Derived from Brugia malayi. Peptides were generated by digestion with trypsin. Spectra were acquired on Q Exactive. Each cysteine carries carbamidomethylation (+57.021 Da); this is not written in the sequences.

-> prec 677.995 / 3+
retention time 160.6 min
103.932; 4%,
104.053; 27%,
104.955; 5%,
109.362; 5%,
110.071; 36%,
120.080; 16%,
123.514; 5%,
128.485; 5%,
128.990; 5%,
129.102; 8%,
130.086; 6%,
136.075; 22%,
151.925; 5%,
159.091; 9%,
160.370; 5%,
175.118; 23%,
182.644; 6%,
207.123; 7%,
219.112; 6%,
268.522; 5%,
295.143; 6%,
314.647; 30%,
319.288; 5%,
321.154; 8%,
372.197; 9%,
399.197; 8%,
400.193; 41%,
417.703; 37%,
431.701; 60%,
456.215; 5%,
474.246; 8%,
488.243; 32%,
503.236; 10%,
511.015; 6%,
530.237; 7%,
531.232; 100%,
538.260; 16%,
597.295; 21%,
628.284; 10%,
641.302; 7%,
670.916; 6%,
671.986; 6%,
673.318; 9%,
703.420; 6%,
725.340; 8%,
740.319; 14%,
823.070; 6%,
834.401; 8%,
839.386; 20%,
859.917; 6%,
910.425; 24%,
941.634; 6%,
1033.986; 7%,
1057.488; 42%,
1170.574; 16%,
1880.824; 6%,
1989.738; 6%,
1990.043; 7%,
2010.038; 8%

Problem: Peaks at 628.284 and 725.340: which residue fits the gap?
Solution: Here the gap is 97.056, a match for proline (P) with its residue mass of 97.053.

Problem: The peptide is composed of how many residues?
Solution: Residue count: 17.

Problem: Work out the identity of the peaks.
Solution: imm M (104.05); imm H (110.07); imm F (120.08); imm Y (136.08); y1 (175.12); int. FA (219.11); b5^2 (314.65); y2-NH3 (321.15); a3 (372.20); b3 (400.19); b7^2 (431.70); b8^2 (488.24); a4 (503.24); b4 (531.23); y4 (538.26); b10^2 (597.30); b5 (628.28); precursor-H2O^3 (671.99); b6 (725.34); y6 (740.32); y7 (839.39); y8 (910.43); y9 (1057.49); y10 (1170.57)

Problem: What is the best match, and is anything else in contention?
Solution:
#1 RNEMPPHLFAVSDEAYR - 0.99